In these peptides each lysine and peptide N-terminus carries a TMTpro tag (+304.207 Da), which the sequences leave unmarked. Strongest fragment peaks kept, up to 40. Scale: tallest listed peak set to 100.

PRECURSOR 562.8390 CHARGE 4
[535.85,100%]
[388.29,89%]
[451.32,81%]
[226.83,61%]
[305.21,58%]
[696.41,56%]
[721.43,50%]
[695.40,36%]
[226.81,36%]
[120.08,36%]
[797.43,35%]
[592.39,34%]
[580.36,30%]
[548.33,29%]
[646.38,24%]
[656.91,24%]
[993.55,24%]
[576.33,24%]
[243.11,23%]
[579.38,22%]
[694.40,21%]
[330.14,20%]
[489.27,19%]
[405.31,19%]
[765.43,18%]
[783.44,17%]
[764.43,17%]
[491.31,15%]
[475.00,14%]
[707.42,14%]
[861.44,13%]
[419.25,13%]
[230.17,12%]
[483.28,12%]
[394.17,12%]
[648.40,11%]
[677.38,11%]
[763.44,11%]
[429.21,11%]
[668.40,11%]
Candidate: SVFKLEEIDQK
Estimated confidence: high, 99%
Modifications: only the fixed ones; Precursor error: -1.2 ppm; Share of listed intensity explained: 40%; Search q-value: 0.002; Protein's organism: Bdellovibrio bacteriovorus
Peak assignments: 451.32 (y1); 579.38 (y2); 694.40 (y3); 491.31 (b2); 535.85 (b4++); 592.39 (b5++); 656.91 (b6++); 721.43 (b7++); 677.38 (y3-NH3); 648.40 (b6-NH3++); 120.08 (Imm-F); 305.21 (cleaved tag)

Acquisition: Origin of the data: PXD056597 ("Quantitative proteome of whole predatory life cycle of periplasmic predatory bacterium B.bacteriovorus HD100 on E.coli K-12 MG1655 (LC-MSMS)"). Source organism: Bdellovibrio bacteriovorus HD100. Sample details: strain: HD100 and K-12 MG1655; material: cell pellet; genotype: wild type; medium: Ca/HEPES buffer. The peptides come from proteins digested with trypsin. MS/MS acquired on Orbitrap Fusion Lumos.